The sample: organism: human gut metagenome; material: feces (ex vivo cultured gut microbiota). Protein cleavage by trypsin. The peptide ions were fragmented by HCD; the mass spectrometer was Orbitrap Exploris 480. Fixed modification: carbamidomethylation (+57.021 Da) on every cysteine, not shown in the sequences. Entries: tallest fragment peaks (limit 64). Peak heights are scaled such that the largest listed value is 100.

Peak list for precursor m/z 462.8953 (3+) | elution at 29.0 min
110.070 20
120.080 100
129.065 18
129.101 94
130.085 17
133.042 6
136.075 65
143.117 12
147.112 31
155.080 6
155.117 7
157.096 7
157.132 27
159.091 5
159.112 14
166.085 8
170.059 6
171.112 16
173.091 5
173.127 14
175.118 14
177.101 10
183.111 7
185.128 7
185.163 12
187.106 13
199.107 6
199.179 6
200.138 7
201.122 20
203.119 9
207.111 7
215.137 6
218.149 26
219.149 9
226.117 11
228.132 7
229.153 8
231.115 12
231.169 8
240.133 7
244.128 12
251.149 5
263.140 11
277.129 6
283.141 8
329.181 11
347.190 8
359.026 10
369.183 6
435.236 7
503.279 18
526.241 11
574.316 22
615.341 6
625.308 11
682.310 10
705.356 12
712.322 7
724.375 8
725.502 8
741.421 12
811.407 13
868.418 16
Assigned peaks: 147.112 y1 | 218.149 y2 | 347.190 y3 | 503.279 y5 | 574.316 y6 | 705.356 y7 | 868.418 y8 | 129.065 b2 | 682.310 b6 | 129.101 y1-18 | 130.085 y1-17 | 200.138 y2-18 | 201.122 y2-17 | 329.181 y3-18 | 157.096 internal GV | 228.132 internal AGV | 244.128 internal DK | 120.080 immonium F | 136.075 immonium Y
Candidate peptides: {"AGFDKYMAGVEAK": "99%"}
Mods: none
Chemical formula: C62H95N15O19S
Calculated monoisotopic mass: 1385.6649 Da
Precursor mass error: -0.6 ppm
Backbone bonds with an ion: 8 of 12
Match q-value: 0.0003
Observed mass: 1385.664 Da
Order not fixed by the main ion series: A1-G2, F3-K5, G9-V10